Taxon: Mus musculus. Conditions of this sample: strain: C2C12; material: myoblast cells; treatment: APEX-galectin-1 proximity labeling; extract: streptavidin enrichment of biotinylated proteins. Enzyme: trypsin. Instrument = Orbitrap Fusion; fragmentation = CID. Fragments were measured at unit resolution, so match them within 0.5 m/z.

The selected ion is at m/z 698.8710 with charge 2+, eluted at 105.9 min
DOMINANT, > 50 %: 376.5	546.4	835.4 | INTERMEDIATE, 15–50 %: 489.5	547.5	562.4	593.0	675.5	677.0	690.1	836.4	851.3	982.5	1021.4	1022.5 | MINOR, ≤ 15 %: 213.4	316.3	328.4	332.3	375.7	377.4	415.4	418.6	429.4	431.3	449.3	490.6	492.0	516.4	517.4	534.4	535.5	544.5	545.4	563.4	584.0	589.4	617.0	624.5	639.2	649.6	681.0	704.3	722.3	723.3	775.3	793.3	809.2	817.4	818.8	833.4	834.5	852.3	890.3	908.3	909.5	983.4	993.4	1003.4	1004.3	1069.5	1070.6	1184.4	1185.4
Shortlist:
* VLDSFC[Carbamidomethyl]EGLK[TMT6plex] (99%)
Molecular formula: C59[13C]4H102N13[15N]O19S
Mass error: +0.3 ppm
Bond coverage: 9 of 9
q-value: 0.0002
Neutral mass: 1395.727 Da
Order not fixed by the main ion series: none
Identified fragments: {"328.4": "b3", "376.5": "y1", "377.4": "y1 13C", "489.5": "y2", "490.6": "y2 13C", "492.0": "y6 2+", "546.4": "y3", "547.5": "y3 13C", "562.4": "b5", "563.4": "b5 13C", "593.0": "y8 2+", "649.6": "y9 2+", "675.5": "y4", "690.1": "precursor-H2O 2+", "704.3": "b6-H2O", "722.3": "b6", "723.3": "b6 13C", "817.4": "y5-H2O", "833.4": "b7-H2O", "835.4": "y5", "836.4": "y5 13C", "851.3": "b7", "852.3": "b7 13C", "890.3": "b8-H2O", "908.3": "b8", "909.5": "b8 13C", "982.5": "y6", "983.4": "y6 13C", "993.4": "a9", "1003.4": "b9-H2O", "1004.3": "b9-H2O 13C", "1021.4": "b9", "1022.5": "b9 13C", "1069.5": "y7", "1070.6": "y7 13C", "1184.4": "y8", "1185.4": "y8 13C"}